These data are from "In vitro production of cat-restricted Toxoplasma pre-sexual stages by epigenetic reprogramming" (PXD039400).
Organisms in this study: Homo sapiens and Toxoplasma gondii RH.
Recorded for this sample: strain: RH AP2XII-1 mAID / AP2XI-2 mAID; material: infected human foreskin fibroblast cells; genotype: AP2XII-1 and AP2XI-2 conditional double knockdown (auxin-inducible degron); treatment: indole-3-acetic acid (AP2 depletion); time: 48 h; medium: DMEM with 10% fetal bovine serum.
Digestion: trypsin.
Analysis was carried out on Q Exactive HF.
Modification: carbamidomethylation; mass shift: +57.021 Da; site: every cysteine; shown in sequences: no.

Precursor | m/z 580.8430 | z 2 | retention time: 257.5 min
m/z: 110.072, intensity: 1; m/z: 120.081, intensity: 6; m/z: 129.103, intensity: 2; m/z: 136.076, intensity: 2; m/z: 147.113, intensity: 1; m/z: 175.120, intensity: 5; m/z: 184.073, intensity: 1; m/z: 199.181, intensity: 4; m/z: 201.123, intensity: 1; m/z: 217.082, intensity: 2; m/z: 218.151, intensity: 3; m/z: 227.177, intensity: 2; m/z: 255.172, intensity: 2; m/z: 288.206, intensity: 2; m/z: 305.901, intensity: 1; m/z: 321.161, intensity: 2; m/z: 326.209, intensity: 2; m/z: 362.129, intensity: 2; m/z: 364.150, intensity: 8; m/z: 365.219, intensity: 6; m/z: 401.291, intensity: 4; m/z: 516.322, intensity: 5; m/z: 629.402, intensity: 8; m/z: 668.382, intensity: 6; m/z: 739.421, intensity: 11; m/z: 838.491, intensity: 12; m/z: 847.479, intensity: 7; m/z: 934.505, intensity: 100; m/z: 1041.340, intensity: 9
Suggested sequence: LLSSMLDLLR
Certainty: high, 99%
Formula: C51H93N13O15S; Calculated monoisotopic mass: 1159.6635 Da; Mass error: +6.9 ppm; Intensity explained: 64%; Cleavages seen: 7 of 9; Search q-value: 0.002; Precursor neutral mass: 1159.671 Da
Ions assigned: 934.505 = y_8, 629.402 = y_5, 847.479 = y_7, 175.120 = y_1, 516.322 = y_4, 401.291 = y_3, 199.181 = a_2, 227.177 = b_2, 288.206 = y_2, 201.123 = LS internal